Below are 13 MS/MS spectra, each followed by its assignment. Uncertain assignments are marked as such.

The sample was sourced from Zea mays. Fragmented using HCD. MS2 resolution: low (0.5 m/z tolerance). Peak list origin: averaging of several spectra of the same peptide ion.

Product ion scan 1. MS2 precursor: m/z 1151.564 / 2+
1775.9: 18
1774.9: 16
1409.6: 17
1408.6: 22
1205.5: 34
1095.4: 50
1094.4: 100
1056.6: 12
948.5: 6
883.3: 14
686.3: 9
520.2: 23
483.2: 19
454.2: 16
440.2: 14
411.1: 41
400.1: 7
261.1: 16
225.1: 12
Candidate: ELADVPGVLSVQPDTNFGSDNK - 60%
Fragment ions:
b2-H2O	225.1
y2	261.1
b4-H2O	411.1
y5	520.2
y10	1094.4
y10 isotope	1095.4
y11-NH3	1205.5
y13	1408.6
y13 isotope	1409.6
y17	1774.9
y17 isotope	1775.9

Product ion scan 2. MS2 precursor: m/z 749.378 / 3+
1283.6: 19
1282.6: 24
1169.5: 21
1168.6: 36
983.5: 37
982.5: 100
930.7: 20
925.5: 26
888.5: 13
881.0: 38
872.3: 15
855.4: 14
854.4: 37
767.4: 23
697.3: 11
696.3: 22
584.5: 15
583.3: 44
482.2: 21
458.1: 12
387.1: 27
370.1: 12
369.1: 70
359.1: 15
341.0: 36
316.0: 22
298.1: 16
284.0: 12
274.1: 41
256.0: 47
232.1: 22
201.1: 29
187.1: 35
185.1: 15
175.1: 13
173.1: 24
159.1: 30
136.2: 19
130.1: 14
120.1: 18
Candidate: ADSLVSDIYNWGASAITIHGR - 99%
Monoisotopic mass: 2245.1127 Da; Order not fixed by the main ion series: A1-D2, S6-Y9
Fragment ions:
immonium Y	136.2
immonium W	159.1
y1	175.1
y3++	185.1
b2	187.1
y2	232.1
b3-H2O	256.0
b3	274.1
a4	359.1
y3	369.1
y3 isotope	370.1
b4	387.1
y4	482.2
y5	583.3
y5 isotope	584.5
y6	696.3
y6 isotope	697.3
y7	767.4
y8	854.4
y8 isotope	855.4
y16++	881.0
y9	925.5
y17++ or b18-H2O++	930.7
y10	982.5
y10 isotope	983.5
y11	1168.6
y11 isotope	1169.5
y12	1282.6
y12 isotope	1283.6

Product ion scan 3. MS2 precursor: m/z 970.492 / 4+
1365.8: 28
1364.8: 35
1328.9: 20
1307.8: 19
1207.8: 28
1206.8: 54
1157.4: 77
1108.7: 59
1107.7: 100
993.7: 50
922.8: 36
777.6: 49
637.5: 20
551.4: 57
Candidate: ENVPDLEISIIEGHHFVQQEEAGTVNSEILSFLGK - 90%
Monoisotopic mass: 3877.9374 Da; Order not fixed by the main ion series: E1-I11, E12-A22, S27-E28, S31-K35
Fragment ions:
y5	551.4
y7	777.6
y9	993.7
y10	1107.7
y10 isotope	1108.7
y11	1206.8
y11 isotope	1207.8
y12	1307.8
y24++	1328.9
y13	1364.8
y13 isotope	1365.8

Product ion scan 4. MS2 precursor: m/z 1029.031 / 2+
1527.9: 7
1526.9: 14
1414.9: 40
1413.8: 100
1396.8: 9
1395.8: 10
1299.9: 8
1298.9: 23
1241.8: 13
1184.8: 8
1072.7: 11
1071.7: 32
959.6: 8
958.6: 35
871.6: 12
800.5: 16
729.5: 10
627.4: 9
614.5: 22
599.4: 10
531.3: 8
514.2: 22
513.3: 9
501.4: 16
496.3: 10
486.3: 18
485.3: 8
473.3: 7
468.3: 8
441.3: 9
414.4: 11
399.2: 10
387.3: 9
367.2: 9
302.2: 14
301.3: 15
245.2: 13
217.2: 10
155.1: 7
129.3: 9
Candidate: DNGPFIN(deam)GGIISAADLSLGPK - 98%
Monoisotopic mass: 2056.0477 Da; Order not fixed by the main ion series: D1-F5, G19-K21
Fragment ions:
y1-H2O	129.3
y3	301.3
b4-NH3	367.2
y4	414.4
y5	501.4
b5-H2O	513.3
b5-NH3	514.2
b5	531.3
y6	614.5
b6-NH3	627.4
y7	729.5
y8	800.5
y9	871.6
y10	958.6
y10 isotope	959.6
y11	1071.7
y11 isotope	1072.7
y12	1184.8
y13	1241.8
y14	1298.9
y14 isotope	1299.9
y15-H2O	1395.8
y15	1413.8
y15 isotope	1414.9
y16	1526.9
y16 isotope	1527.9

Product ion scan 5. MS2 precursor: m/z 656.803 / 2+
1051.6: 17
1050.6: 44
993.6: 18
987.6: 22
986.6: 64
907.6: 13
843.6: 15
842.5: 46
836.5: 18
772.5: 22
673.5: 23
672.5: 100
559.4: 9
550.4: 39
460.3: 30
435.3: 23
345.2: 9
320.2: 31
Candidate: DFGSAVWDM(ox)IR - 90%
Monoisotopic mass: 1311.5918 Da; Order not fixed by the main ion series: D1-F2, S4-W7, M9-R11
Fragment ions:
b3	320.2
y3	435.3
b5-H2O	460.3
y4	550.4
b6-H2O	559.4
y8	993.6
y9	1050.6
y9 isotope	1051.6

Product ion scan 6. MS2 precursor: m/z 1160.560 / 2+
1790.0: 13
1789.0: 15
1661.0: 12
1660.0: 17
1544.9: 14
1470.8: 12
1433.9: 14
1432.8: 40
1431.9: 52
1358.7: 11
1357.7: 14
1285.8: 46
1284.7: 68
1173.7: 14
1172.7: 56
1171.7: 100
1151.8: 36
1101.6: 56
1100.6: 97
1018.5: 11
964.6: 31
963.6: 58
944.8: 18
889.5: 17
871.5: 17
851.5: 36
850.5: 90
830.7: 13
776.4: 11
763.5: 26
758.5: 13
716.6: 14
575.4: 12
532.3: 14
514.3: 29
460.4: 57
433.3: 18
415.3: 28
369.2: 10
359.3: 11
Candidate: ESTDVEDLFLAHISGMDTLAR - 99%
Monoisotopic mass: 2319.1053 Da; Order not fixed by the main ion series: E1-D4, G15-M16, L19-R21
Fragment ions:
y3	359.3
b4-H2O	415.3
b4	433.3
y4	460.4
b5-H2O	514.3
b5	532.3
y5	575.4
y13++	716.6
b7-H2O	758.5
y7	763.5
b7	776.4
y15++	830.7
y8	850.5
y8 isotope	851.5
b8-H2O	871.5
b8	889.5
y17++	944.8
y9	963.6
y9 isotope	964.6
b9-H2O	1018.5
y10	1100.6
y10 isotope	1101.6
parent-H2O++	1151.8
y11	1171.7
y11 isotope	1172.7
y12	1284.7
y12 isotope	1285.8
b12	1357.7
b12 isotope	1358.7
y13	1431.9
y13 isotope	1432.8
b13	1470.8
y14	1544.9
y15	1660.0
y15 isotope	1661.0
y16	1789.0
y16 isotope	1790.0

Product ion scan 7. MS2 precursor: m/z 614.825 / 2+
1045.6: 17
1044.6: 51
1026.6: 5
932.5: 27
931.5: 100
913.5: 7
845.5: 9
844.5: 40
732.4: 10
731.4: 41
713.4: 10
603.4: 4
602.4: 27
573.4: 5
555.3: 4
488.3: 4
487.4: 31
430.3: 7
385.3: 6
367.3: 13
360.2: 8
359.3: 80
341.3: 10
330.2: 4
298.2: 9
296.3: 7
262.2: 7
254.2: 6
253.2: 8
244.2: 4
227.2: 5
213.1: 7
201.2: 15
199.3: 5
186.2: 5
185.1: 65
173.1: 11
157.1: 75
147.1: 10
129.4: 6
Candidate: ALLSLEDGAPDK - 99%
Monoisotopic mass: 1227.6347 Da; Order not fixed by the main ion series: A1-L2
Fragment ions:
y1	147.1
a2	157.1
b2	185.1
y2-H2O	244.2
y2	262.2
b3	298.2
y3-H2O	341.3
y3	359.3
y3 isotope	360.2
b4-H2O	367.3
b4	385.3
y4	430.3
y5	487.4
y5 isotope	488.3
y6	602.4
y6 isotope	603.4
y7-H2O	713.4
y7	731.4
y7 isotope	732.4
y8	844.5
y8 isotope	845.5
y9-H2O	913.5
y9	931.5
y9 isotope	932.5
y10-H2O	1026.6
y10	1044.6
y10 isotope	1045.6

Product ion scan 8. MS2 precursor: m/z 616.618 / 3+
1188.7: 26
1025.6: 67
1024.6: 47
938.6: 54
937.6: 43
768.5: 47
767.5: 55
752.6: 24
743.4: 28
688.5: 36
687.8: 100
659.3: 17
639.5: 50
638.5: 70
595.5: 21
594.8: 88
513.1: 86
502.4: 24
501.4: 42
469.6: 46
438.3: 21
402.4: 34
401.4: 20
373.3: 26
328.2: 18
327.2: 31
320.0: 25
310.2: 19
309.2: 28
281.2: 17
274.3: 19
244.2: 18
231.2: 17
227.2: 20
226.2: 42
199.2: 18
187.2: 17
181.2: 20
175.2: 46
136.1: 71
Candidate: ENTEGEYSGLEHQ(deam)VVR - 99%
Monoisotopic mass: 1846.8333 Da; Order not fixed by the main ion series: E1-N2, G9-L10, E11-H12
Fragment ions:
immonium Y	136.1
y1	175.2
y3++	187.2
b2-H2O	226.2
b2	244.2
y2	274.3
b3-H2O	327.2
y3	373.3
y8++	469.6
y4	502.4
y10++	594.8
y11++	659.3
y12++	687.8
y13-H2O++	743.4
y13++	752.6
y6	768.5
y8	938.6
y9	1025.6
y10	1188.7

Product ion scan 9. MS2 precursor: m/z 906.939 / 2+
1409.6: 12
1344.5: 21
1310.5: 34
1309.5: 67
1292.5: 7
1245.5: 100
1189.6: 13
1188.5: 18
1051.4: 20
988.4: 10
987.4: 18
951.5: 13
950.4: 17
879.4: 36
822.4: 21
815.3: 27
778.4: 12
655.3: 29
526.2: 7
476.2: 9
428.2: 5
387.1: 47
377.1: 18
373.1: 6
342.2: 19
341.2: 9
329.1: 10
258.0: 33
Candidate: AVSFVGSNTAGM(ox)HIYSR - 90%
Monoisotopic mass: 1811.8625 Da; Order not fixed by the main ion series: A1-S3, F4-V5, G6-N8, M12-R17
Fragment ions:
b3	258.0
a4	377.1
b4-H2O	387.1
a5	476.2
y9++	526.2
y12++	655.3
y14++	778.4
y6	822.4
y7	879.4
y8	950.4
y8 isotope	951.5
y9	1051.4
y12-NH3	1292.5
y12	1309.5
y12 isotope	1310.5

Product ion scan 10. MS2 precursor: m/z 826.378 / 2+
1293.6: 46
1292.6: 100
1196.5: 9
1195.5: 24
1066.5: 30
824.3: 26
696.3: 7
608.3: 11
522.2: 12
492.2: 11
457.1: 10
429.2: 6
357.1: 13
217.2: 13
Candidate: DPFPEEIESQFGEK - 90%
Monoisotopic mass: 1650.7413 Da; Order not fixed by the main ion series: D1-F3, E6-I7, E8-S9, Q10-K14
Fragment ions:
a4	429.2
b4	457.1
y5	608.3
y7	824.3
y9	1066.5
y10	1195.5
y10 isotope	1196.5
y11	1292.6
y11 isotope	1293.6

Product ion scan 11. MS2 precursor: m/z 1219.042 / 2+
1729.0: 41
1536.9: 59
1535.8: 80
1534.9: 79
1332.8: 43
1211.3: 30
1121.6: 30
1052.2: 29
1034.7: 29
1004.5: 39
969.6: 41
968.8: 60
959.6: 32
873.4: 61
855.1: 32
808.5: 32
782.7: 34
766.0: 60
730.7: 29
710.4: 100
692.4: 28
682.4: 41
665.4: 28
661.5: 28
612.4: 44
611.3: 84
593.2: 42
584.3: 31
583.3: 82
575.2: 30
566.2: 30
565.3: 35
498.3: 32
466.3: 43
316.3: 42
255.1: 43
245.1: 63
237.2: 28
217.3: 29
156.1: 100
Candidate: EDDNHVYMTGPAEAVFYGSVVH - 99%
Monoisotopic mass: 2436.0692 Da; Order not fixed by the main ion series: E1-D2, D3-H5, G10-E13, G18-V20
Fragment ions:
y1	156.1
a2	217.3
y2-H2O	237.2
b2	245.1
y2	255.1
y5	498.3
a5	583.3
b5-H2O	593.2
b5	611.3
b5 isotope	612.4
y6	661.5
b6-H2O	692.4
b6	710.4
b13++	730.7
b14++	766.0
y7	808.5
b7	873.4
b8	1004.5
y13	1332.8

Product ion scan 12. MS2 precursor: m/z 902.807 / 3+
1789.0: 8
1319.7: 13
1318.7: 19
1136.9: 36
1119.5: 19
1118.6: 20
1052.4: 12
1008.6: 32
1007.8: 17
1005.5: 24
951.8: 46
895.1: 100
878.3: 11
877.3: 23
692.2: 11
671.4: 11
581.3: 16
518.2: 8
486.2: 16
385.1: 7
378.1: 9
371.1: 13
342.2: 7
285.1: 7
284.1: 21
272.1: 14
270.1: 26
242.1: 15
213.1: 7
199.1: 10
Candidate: DATM(ox)EQLLPIFLSLLKDEFPDVR - 90%
Monoisotopic mass: 2705.3986 Da; Order not fixed by the main ion series: D1-M4, E5-Q6, P9-L12, S13-L14, D17-F19, P20-R23
Fragment ions:
b3-H2O	270.1
y3-H2O	371.1
y4	486.2
b6	692.2
y7	877.3
y7 isotope	878.3
y15++	895.1
y16++	951.8
y8	1005.5
y17++	1007.8
y9	1118.6
y19++	1136.9
y11	1318.7
y11 isotope	1319.7
y15	1789.0

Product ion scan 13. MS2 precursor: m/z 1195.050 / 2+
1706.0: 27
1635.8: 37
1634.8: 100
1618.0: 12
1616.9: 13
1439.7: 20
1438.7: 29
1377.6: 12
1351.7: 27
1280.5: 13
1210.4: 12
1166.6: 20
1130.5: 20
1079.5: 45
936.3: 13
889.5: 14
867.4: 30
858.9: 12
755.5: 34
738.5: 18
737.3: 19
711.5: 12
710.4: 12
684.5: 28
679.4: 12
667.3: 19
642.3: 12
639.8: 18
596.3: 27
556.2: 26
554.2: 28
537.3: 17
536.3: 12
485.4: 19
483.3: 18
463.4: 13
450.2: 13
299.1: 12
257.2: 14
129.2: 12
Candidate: AQGAENIAPVSANSPDTSSEMQGK - 90%
Monoisotopic mass: 2388.0863 Da; Order not fixed by the main ion series: A1-G3, A4-I7, P9-V10, P15-D16, T17-S18, S19-E20, M21-K24
Fragment ions:
y1-H2O	129.2
b3	257.2
y4	463.4
b6-NH3	554.2
b7-NH3	667.3
y6	679.4
b7	684.5
b8-H2O	737.3
b8	755.5
y8	867.4
y10	1079.5
y11	1166.6
y12	1280.5
y13	1351.7
y14	1438.7
y14 isotope	1439.7
y16	1634.8
y16 isotope	1635.8
y17	1706.0